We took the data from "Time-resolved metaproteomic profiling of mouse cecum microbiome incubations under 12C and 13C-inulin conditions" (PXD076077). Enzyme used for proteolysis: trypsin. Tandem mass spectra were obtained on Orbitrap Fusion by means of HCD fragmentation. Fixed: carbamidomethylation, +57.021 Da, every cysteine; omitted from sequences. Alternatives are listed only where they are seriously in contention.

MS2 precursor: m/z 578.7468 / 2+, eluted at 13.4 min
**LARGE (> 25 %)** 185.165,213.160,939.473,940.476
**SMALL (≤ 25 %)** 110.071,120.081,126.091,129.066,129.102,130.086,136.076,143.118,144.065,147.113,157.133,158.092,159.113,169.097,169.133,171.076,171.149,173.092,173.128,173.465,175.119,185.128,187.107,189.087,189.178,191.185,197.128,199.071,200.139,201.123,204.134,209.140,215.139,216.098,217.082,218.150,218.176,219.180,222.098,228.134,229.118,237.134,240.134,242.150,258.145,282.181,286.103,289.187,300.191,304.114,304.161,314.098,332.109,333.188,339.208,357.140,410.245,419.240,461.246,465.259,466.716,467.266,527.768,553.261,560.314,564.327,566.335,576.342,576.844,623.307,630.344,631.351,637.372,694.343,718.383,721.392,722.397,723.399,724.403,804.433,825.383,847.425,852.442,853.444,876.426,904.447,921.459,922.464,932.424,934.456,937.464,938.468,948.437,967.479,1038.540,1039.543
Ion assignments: 147.113 [y1 +K], 623.307 [y5], 694.343 [y6 +A], 825.383 [y7 +M], 217.082 [b2 +DT], 332.109 [b3 +D], 129.102 [y1-H2O], 130.086 [y1-NH3], 630.344 [y6-CH4SO], 199.071 [b2-H2O], 314.098 [b3-H2O], 189.087 [a2], 304.114 [a3]
Suggested sequence: DTDMATEM[Oxidation]VK (prob. 0.90)
Modifications: oxidation on M8
Monoisotopic mass: 1155.4788 Da
Error: +0.2 ppm
Bonds covered: 5 of 9
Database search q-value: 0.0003
Order not shown by the fragments: D1-T2, T6-V9